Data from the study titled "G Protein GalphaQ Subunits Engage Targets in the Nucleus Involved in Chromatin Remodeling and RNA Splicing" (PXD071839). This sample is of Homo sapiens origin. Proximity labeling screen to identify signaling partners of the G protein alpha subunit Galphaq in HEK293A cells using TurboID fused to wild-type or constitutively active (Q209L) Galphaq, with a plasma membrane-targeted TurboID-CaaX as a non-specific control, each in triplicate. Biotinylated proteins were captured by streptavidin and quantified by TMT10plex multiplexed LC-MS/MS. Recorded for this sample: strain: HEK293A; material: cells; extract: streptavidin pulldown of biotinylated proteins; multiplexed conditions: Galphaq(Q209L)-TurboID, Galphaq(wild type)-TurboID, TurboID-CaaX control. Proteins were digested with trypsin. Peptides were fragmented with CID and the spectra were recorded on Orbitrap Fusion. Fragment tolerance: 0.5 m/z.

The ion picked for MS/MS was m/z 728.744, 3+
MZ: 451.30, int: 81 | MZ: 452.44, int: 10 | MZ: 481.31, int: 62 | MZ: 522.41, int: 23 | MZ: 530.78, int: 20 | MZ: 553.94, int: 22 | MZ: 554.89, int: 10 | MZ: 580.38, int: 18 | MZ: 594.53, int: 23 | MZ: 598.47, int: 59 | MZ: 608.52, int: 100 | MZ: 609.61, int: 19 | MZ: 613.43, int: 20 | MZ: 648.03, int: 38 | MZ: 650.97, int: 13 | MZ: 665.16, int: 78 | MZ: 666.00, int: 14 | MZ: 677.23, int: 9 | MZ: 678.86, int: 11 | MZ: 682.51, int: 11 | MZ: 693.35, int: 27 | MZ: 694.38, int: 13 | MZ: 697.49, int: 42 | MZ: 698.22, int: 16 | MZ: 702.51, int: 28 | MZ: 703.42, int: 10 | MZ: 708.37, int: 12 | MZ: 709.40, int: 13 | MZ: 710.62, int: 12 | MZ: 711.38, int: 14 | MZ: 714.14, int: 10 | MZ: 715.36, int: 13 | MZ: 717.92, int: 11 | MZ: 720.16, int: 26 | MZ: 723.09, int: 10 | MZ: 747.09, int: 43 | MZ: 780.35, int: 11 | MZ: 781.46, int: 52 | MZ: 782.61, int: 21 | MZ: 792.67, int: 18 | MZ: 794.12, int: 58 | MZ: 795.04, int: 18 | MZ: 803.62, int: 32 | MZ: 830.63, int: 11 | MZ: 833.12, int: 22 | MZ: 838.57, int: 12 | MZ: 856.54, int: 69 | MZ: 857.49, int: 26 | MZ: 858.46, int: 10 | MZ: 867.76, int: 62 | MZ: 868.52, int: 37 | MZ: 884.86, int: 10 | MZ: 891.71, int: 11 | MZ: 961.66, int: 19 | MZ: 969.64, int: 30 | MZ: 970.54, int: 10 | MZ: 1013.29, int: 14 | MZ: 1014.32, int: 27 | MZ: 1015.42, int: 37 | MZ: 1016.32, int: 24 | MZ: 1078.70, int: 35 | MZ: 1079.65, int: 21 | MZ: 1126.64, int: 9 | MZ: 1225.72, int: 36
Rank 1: (+304.21)-ITYVPAEHLEEFK(+304.21)
Estimated probability: 0.99
Mods: a TMTpro tag on the N-terminus and a TMTpro tag on K13
Intensity explained: 47%
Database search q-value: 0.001
Organism: Homo sapiens
Neutral mass: 2183.210 Da
Order taken from the database: I1-Y3, P5-E7
Explained peaks: 451.30: y1; 598.47: y2; 856.54: y4; 969.64: y5; 553.94: y6^2; 702.51: y9^2; 682.51: b3; 781.46: b4; 1078.70: b7; 608.52: b8^2; 665.16: b9^2; 794.12: b11^2; 867.76: b12^2; 838.57: y4-H2O; 723.09: precursor-H2O^3; 452.44: y1 isotope; 782.61: b4 isotope; 857.49: y4 isotope; 970.54: y5 isotope; 1079.65: b7 isotope